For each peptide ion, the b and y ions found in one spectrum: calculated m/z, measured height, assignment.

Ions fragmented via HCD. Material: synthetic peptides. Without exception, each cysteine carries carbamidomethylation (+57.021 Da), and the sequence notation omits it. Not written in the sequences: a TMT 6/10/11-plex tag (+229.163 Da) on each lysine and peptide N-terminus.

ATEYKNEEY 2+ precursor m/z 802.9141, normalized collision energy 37
182.08: 15.0 <y1>
301.21: 69.0 <b1>
402.26: 26.0 <b2>
526.31: 22.0 <b5++>
531.30: 100.0 <b3>
583.33: 33.0 <b6++>
647.86: 44.0 <b7++>
694.36: 47.0 <b4>
712.38: 55.0 <b8++>
911.47: 52.0 <y5>
1074.53: 42.0 <y6>
1203.57: 26.0 <y7>
1304.62: 38.0 <y8>

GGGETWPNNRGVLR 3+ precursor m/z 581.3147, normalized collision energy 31
175.12: 88.3 <y1>
287.19: 5.3 <b1>
288.20: 4.3 <y2>
357.72: 4.3 <y6++>
387.27: 2.1 <y3>
401.23: 5.3 <b3>
444.29: 16.0 <y4>
463.27: 17.0 <y8++>
530.28: 62.7 <b4>
556.31: 10.6 <y9++>
606.83: 55.3 <y10++>
631.32: 100.0 <b5>
649.83: 8.5 <b10++>
678.34: 5.3 <b11++>
699.87: 3.2 <y12++>
727.87: 35.1 <b12++>
728.38: 39.4 <y13++>
784.41: 68.1 <b13++>
817.40: 42.6 <b6>
1028.50: 3.2 <b8>

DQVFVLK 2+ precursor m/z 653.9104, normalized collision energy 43
345.20: 86.0 <b1>
376.28: 67.0 <y1>
473.26: 100.0 <b2>
489.36: 60.0 <y2>
572.32: 71.0 <b3>
588.43: 27.0 <y3>
719.39: 83.0 <b4>
735.50: 33.0 <y4>
818.46: 40.0 <b5>
834.57: 9.0 <y5>
931.55: 13.0 <b6>
962.62: 7.0 <y6>